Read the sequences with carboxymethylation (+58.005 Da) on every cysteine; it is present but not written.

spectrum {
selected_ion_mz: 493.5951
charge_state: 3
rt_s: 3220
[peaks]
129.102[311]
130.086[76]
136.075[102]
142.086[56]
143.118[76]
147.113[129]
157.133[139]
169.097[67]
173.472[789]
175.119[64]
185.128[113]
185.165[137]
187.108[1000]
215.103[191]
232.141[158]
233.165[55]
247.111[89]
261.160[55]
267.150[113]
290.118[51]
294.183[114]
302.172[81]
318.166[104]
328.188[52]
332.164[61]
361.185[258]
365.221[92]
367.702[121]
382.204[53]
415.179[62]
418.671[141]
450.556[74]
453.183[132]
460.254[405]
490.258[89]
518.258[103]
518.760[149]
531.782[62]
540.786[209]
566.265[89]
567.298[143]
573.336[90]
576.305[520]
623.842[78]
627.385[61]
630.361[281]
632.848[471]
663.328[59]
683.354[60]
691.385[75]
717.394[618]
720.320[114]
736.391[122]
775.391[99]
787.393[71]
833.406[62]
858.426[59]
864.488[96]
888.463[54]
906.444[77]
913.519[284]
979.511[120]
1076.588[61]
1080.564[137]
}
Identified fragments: imm Y at 136.075 | y1 at 175.119 | y2 at 232.141 | a2 at 247.111 | b5^2+ at 332.164 | y3 at 361.185 | internal CKY at 453.183 | y4 at 460.254 | b4 at 566.265 | y5 at 573.336 | y6 at 630.361 | b5 at 663.328 | y12^2+ at 683.354 | y7 at 717.394 | b8 at 906.444 | y9 at 913.519 | y10 at 1076.588
Match: ICKYPVSGLVEGR (prob. 0.99)
Mods: only the fixed ones
Cleavages seen: 11 of 12
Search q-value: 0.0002
Likely co-fragmented peptide: DVIATDKEEIAFK (3+), giving y1 at 147.113 | b2 at 215.103 | y2 at 294.183 | b3 at 328.188 | y3 at 365.221 | y6 at 736.391 | y7 at 864.488 | y8 at 979.511 | y9 at 1080.564

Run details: Sample source (organism): Sus scrofa. Recorded for this sample: material: vocal fold; treatment: native (not decellularized). The protease here was trypsin. Acquired on Orbitrap Fusion.